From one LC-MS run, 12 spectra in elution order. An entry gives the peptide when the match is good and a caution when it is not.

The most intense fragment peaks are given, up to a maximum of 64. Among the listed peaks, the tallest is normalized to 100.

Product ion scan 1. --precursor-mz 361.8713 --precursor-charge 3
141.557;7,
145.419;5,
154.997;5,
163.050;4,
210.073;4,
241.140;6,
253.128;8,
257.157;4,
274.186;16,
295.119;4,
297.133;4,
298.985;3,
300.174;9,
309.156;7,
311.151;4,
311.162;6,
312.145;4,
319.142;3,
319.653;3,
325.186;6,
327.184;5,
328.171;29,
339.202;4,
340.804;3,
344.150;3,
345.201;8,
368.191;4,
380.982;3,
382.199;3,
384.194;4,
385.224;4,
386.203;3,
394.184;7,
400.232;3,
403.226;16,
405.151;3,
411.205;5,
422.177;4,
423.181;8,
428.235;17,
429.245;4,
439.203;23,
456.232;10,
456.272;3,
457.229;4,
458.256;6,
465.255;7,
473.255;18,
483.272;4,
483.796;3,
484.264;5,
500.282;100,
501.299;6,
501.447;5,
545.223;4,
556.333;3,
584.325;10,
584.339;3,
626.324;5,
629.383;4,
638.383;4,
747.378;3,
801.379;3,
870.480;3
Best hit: (cam)-RNQKPEVR (prob. 85%)
Source protein: Large ribosomal subunit protein eL24 (RPL24, P83731)
Peak labels: 257.157 = y(2)-NH3; 274.186 = y(2); 300.174 = a(2); 311.151 = b(2)-NH3; 328.171 = b(2); 385.224 = y(3)-H2O; 386.203 = y(3)-NH3; 403.226 = y(3); 428.235 = a(3); 439.203 = b(3)-NH3; 456.232 = b(3); 500.282 = y(4); 556.333 = a(4); 584.325 = b(4); 870.480 = y(7)

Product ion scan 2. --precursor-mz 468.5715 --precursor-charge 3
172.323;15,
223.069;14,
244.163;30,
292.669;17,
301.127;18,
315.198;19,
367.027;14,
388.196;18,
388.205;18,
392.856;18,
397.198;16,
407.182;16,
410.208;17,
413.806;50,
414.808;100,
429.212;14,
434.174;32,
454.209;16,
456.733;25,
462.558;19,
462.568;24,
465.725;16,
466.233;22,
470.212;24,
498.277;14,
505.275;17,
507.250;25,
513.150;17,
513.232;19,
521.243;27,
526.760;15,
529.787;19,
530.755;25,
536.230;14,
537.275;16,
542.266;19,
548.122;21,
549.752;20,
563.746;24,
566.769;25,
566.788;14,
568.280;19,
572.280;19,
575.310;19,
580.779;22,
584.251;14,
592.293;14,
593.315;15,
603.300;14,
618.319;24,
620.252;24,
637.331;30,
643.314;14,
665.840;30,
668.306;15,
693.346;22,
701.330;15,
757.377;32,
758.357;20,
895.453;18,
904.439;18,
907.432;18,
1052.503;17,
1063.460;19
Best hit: unidentified

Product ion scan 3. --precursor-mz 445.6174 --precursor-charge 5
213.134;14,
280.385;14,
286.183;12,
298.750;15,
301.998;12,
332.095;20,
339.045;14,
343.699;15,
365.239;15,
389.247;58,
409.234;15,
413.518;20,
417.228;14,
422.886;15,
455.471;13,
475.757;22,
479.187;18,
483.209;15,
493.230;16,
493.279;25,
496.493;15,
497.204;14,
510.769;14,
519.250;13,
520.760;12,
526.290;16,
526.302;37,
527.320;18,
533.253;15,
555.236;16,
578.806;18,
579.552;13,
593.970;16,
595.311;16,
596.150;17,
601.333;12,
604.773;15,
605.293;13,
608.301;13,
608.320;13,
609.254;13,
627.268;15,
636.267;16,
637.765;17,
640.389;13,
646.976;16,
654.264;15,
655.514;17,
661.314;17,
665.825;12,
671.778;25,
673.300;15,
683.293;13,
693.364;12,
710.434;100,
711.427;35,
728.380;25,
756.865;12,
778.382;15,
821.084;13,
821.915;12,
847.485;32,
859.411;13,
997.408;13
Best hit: SGVSDHWALDDH(cam)HALHLTR (prob. 25%)
Peak labels: 389.247 = y(3); 526.302 = y(4); 578.806 = y(9)++; 710.434 = y(6); 728.380 = y(12)++; 847.485 = y(7)

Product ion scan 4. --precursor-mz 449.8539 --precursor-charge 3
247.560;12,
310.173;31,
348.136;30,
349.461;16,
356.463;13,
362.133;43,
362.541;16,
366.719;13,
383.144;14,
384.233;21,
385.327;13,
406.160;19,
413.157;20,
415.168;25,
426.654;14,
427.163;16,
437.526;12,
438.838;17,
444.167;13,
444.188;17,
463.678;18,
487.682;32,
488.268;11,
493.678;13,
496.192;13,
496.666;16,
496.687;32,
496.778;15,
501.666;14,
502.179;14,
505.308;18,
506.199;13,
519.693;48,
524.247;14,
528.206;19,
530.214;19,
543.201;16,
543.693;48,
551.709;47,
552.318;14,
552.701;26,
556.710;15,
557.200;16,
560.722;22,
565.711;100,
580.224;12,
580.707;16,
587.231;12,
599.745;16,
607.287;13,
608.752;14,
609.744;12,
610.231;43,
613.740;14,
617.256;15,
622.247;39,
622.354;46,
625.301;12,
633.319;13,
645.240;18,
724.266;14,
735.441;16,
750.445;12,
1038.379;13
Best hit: NLQEAEEWYK with a calcium ion in place of two protons (+37.947 Da); the site is not settled (prob. 90%)
Peak labels: 310.173 = y(2); 444.188 = precursor-NH3+++; 487.682 = y(7)-H2O++; 496.687 = y(7)++; 551.709 = y(8)-H2O++; 560.722 = y(8)++; 607.287 = y(4)-H2O; 608.752 = y(9)-NH3++; 617.256 = y(9)++; 625.301 = y(4); 1038.379 = b(8)

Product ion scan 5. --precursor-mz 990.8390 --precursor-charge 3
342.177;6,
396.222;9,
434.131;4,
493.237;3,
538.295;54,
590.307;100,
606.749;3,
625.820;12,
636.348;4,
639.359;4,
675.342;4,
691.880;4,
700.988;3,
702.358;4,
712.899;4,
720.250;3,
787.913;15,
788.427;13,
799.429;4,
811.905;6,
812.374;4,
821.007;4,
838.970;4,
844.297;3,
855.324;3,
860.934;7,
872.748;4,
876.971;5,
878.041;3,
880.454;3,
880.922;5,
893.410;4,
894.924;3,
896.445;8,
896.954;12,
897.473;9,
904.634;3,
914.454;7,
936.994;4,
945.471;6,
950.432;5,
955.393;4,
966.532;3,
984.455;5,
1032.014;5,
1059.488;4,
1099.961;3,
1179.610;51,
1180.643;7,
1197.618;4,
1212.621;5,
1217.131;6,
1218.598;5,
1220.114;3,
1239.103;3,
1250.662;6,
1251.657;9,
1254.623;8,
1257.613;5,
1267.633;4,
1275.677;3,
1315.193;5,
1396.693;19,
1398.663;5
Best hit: unidentified

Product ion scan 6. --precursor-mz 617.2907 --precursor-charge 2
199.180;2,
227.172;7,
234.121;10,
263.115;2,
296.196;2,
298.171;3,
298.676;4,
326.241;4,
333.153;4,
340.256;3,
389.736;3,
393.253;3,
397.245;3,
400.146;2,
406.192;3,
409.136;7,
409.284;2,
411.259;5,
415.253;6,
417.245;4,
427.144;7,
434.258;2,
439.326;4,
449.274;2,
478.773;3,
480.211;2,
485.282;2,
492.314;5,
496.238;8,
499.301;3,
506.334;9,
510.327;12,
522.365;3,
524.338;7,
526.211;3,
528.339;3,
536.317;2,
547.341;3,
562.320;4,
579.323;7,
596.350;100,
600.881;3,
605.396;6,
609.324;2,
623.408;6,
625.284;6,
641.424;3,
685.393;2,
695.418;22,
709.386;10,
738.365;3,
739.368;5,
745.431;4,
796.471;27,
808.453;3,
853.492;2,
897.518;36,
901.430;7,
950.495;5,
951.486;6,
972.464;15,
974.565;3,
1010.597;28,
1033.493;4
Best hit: (cam)-GFAYIEFSDK (prob. 35%)
Peak labels: 234.121 = a(2); 333.153 = b(3); 496.238 = y(4); 625.284 = y(5); 738.365 = y(6); 901.430 = y(7); 972.464 = b(8)

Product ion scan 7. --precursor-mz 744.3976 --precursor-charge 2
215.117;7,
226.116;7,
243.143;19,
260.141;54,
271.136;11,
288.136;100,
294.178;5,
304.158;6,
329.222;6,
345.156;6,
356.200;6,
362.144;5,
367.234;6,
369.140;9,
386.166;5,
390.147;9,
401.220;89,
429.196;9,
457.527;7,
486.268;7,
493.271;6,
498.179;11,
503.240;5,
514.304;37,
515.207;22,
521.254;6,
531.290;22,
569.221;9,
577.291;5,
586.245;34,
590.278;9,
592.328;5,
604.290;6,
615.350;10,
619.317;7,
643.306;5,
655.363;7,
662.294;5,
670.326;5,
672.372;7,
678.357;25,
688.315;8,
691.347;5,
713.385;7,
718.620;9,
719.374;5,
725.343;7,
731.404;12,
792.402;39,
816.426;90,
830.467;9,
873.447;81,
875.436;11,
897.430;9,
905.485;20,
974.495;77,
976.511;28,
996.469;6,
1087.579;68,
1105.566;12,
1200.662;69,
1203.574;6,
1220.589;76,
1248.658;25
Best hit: (cam)-MVIITGPPEAQFK (prob. 70%)
Peak labels: 260.141 = a(2); 288.136 = b(2); 294.178 = y(2); 401.220 = b(3); 493.271 = y(4); 514.304 = b(4); 592.328 = y(11)-NH3++; 615.350 = b(5); 672.372 = b(6); 719.374 = y(6); 816.426 = y(7); 873.447 = y(8); 974.495 = y(9); 1087.579 = y(10); 1200.662 = y(11)

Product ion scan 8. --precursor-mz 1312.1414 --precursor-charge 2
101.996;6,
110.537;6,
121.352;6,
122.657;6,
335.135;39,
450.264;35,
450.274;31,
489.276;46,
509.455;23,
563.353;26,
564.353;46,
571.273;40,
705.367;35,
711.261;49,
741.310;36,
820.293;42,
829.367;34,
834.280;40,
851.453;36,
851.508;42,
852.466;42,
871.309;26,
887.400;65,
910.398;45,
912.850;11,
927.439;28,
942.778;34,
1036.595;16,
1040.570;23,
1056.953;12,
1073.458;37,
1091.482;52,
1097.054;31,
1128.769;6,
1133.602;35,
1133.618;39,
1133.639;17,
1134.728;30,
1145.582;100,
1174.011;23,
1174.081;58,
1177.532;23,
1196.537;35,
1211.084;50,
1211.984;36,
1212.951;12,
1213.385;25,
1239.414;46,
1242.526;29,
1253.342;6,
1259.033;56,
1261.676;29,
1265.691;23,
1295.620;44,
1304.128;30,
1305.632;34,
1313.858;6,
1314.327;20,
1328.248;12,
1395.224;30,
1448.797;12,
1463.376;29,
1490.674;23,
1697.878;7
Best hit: (cam)-YGGPPPDSVYSGQQPSVGTEIFVGK (prob. 40%)
Peak labels: 335.135 = b(3); 450.274 = y(4); 563.353 = y(5); 741.310 = b(7); 1133.618 = y(11); 1177.532 = b(11); 1261.676 = y(12); 1490.674 = b(14)

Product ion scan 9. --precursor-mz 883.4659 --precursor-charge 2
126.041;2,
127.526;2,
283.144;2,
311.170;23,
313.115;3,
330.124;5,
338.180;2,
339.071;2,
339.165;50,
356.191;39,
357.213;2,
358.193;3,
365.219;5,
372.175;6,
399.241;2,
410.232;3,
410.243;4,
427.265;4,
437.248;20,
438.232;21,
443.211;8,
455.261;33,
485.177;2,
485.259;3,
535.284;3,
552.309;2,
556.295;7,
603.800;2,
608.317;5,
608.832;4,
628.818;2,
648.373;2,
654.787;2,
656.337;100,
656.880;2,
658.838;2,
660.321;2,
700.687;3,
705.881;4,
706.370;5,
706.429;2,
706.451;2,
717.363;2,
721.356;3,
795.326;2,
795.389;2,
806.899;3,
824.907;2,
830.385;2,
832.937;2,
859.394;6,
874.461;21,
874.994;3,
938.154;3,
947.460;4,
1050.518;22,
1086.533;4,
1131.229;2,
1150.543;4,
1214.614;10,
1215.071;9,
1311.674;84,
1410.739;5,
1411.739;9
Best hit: no confident match

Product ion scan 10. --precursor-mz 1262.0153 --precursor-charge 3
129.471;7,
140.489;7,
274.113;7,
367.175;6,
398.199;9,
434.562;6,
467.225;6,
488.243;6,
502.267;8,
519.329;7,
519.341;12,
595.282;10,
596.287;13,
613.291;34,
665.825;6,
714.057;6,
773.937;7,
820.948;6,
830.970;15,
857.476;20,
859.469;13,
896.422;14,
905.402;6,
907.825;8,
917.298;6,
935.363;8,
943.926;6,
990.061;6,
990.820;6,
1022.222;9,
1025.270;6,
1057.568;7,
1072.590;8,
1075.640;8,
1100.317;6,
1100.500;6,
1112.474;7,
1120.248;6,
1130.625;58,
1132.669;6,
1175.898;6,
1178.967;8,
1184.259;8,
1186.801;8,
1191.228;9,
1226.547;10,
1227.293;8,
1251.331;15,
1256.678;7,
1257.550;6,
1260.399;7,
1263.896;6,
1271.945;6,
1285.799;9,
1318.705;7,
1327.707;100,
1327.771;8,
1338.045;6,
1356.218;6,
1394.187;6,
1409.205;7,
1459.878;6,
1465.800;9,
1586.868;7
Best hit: none found

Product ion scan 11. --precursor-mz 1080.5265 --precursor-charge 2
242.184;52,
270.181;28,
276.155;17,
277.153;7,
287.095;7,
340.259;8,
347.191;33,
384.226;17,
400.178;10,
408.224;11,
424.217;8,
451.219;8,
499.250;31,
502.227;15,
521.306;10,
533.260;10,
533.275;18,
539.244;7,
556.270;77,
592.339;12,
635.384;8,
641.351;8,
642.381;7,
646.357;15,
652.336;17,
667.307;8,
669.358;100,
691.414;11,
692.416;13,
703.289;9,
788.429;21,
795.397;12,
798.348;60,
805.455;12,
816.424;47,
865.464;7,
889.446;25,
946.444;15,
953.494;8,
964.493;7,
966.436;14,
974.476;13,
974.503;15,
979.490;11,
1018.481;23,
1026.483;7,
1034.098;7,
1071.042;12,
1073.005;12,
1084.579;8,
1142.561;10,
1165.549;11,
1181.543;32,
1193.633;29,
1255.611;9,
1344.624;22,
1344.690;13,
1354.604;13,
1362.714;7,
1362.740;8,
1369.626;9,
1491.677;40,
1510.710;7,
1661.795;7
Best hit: (cam)-VINDGLFYYEQDLWAEK (prob. 40%)
Peak labels: 242.184 = a(2); 270.181 = b(2); 276.155 = y(2); 347.191 = y(3); 384.226 = b(3); 499.250 = b(4); 533.275 = y(4); 539.244 = b(5)-NH3; 556.270 = b(5); 646.357 = y(5); 652.336 = b(6)-NH3; 669.358 = b(6); 788.429 = a(7); 816.424 = b(7); 889.446 = y(7); 979.490 = b(8); 1018.481 = y(8); 1142.561 = b(9); 1181.543 = y(9); 1344.624 = y(10); 1491.677 = y(11); 1661.795 = y(13)

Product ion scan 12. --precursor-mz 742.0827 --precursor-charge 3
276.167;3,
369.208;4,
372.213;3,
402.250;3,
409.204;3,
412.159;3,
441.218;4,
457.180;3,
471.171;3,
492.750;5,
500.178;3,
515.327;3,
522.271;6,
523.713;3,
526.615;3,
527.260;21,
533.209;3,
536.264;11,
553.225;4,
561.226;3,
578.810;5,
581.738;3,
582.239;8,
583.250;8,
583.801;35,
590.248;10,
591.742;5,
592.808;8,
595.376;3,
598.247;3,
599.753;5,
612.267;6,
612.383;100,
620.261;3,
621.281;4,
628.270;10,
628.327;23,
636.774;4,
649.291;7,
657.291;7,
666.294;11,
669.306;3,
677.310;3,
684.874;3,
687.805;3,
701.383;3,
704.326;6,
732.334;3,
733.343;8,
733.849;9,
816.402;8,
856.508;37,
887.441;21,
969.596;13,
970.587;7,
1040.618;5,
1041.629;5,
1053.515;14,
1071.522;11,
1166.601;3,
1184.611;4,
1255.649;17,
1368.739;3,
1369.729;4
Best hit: FVH(cam)FIDAPSLALIMPIVQR (prob. 55%) or (cam)-FVHFIDAPSLALIMPIVQR (prob. 10%)
The site of the modification is ambiguous.
Peak labels, taking the likeliest candidate: 372.213 = y(6)++; 402.250 = y(3); 441.218 = b(3); 492.750 = b(8)++; 515.327 = y(4); 527.260 = b(9)-H2O++; 536.264 = b(9)++; 583.801 = b(10)-H2O++; 592.808 = b(10)++; 612.383 = y(5); 628.327 = b(11)++; 684.874 = b(12)++; 701.383 = b(5); 816.402 = b(6); 856.508 = y(7); 887.441 = b(7); 969.596 = y(8); 1040.618 = y(9); 1041.629 = y(9) M+1; 1053.515 = b(9)-H2O; 1071.522 = b(9); 1166.601 = b(10)-H2O; 1184.611 = b(10); 1255.649 = b(11); 1368.739 = b(12)

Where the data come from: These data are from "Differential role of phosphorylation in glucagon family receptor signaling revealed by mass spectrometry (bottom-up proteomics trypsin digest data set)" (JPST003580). The sample was obtained from Homo sapiens. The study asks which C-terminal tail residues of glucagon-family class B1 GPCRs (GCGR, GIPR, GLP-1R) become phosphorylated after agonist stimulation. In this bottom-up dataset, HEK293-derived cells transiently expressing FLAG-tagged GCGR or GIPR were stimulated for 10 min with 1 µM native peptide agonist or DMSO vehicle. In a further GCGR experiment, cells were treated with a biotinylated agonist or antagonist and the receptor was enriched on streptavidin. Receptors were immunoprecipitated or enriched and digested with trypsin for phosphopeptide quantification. The proteins were cleaved with trypsin.